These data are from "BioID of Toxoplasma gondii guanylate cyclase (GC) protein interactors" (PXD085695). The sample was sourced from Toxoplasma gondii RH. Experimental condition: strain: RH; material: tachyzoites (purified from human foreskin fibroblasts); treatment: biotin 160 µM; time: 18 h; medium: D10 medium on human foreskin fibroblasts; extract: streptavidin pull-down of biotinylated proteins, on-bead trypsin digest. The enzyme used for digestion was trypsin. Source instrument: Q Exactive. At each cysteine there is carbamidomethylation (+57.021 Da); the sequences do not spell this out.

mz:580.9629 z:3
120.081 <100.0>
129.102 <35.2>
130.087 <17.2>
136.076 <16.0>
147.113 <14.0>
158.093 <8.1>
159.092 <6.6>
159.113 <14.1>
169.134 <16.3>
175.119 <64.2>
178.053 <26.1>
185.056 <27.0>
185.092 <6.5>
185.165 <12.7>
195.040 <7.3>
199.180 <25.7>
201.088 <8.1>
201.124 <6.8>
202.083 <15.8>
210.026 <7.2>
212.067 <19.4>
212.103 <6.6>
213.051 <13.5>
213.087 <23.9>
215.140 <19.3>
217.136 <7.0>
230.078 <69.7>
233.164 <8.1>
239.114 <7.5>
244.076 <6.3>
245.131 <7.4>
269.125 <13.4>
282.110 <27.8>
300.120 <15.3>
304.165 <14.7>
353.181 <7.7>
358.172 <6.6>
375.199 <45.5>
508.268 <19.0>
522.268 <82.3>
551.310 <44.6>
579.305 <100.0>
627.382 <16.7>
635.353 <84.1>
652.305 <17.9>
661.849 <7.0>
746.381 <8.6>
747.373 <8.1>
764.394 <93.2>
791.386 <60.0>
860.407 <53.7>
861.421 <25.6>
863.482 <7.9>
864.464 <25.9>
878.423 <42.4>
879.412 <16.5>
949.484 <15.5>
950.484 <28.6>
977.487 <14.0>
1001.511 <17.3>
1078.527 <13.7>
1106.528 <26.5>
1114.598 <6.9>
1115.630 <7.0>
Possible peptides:
  RFGFAPDSVELFAER, probability 99%
Chemical formula: C80H117N21O23
Intensity explained: 61%
Measured neutral mass: 1739.867 Da
Order not fixed by the main ion series: R1-F4, P6-D7
Identified fragments: 120.081 imm(F) | 158.093 y1-17 | 175.119 y1 | 185.092 int. PD-28 | 201.088 int. AE | 213.087 int. PD | 282.110 int. PDS-18 | 300.120 int. PDS | 304.165 y2 | 358.172 y3-17 | 375.199 y3 | 508.268 b4 | 522.268 y4 | 551.310 a5 | 579.305 b5 | 635.353 y5 | 746.381 y6-18 | 747.373 y6-17 | 764.394 y6 | 791.386 b7 | 860.407 b8-18 | 878.423 b8 | 977.487 b9 | 1078.527 a10 | 1106.528 b10